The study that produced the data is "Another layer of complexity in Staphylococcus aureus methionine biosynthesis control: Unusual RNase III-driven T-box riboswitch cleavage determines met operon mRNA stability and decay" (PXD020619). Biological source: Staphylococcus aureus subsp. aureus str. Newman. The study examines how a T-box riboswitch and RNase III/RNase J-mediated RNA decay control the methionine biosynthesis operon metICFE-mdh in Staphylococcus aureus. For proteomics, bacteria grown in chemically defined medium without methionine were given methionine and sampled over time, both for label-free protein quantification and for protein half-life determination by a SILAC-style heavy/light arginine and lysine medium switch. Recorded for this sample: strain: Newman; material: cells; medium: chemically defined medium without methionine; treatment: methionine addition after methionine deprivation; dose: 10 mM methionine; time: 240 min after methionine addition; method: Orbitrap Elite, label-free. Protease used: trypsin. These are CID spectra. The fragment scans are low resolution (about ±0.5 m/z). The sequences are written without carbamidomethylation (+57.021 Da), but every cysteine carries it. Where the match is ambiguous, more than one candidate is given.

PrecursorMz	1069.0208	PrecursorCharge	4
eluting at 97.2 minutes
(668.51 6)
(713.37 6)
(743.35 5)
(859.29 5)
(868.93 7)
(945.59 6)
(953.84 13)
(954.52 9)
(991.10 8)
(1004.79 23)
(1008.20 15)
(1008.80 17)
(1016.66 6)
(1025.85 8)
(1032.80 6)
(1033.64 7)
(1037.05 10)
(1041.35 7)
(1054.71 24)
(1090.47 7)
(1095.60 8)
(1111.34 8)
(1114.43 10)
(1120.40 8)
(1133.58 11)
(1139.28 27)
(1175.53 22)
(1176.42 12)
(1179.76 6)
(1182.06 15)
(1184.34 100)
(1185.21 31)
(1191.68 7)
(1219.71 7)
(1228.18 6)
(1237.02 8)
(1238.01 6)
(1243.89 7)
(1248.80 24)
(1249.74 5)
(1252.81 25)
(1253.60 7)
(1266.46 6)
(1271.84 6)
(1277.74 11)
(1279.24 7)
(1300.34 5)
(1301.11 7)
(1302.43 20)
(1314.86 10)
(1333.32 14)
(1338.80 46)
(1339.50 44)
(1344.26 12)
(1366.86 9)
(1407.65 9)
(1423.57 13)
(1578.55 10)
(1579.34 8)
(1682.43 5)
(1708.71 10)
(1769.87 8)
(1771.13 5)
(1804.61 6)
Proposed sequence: LMAQSSIKPMVNQIEVHPYFNQQELQEFCDRHDIK (confidence 90%)
Mods: only the fixed ones | Molecular formula: C187H290N52O57S3 | Bond coverage: 10 of 34 | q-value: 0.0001 | From protein: Aldo/keto reductase family protein (NWMN_0672, A0A0H3K7I4) | Observed mass: 4272.054 Da | Residues whose order the peaks leave open: L1-K8, P9-Q13, P18-E24, L25-E27, F28-D30, R31-D33, I34-K35
Fragment matches:
| m/z | ion |
|---|---|
| 668.51 | y5 |
| 713.37 | b7-H2O |
| 953.84 | b17(2+) |
| 1090.47 | y8 |
| 1139.28 | y27(3+) |
| 1184.34 | y18(2+) |
| 1252.81 | y19(2+) |
| 1302.43 | y20(2+) |
| 1338.80 | b33(3+) |
| 1366.86 | y21(2+) |
| 1407.65 | b24(2+) |
| 1423.57 | y22(2+) |
| 1769.87 | b16 |